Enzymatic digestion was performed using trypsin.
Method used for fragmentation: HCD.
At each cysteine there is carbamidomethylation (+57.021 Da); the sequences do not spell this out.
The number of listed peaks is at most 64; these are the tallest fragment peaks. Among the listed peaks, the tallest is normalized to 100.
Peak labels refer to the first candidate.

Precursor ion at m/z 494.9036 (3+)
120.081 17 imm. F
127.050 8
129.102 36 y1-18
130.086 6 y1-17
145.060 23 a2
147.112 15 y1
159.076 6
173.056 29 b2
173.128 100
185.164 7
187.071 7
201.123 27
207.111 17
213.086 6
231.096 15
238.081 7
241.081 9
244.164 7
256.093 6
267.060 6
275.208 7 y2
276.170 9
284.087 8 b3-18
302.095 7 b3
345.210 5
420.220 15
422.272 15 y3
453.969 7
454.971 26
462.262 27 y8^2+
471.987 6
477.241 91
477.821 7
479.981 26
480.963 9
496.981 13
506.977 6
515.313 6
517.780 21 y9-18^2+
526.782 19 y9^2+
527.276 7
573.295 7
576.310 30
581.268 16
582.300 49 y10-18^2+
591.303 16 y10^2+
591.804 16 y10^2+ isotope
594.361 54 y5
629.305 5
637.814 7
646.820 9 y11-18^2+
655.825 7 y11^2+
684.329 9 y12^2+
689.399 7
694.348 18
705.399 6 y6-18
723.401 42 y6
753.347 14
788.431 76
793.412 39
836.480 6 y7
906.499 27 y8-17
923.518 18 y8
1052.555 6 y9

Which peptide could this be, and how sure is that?
#1 DGEEESLQ[Deamidated]TAFKK (prob. 99%)

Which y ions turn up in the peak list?
y1, y2, y3, y5, y6, y7, y8, y9, y10, y11 and y12.

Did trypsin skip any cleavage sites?
The chain stayed uncut after K12, which makes 1.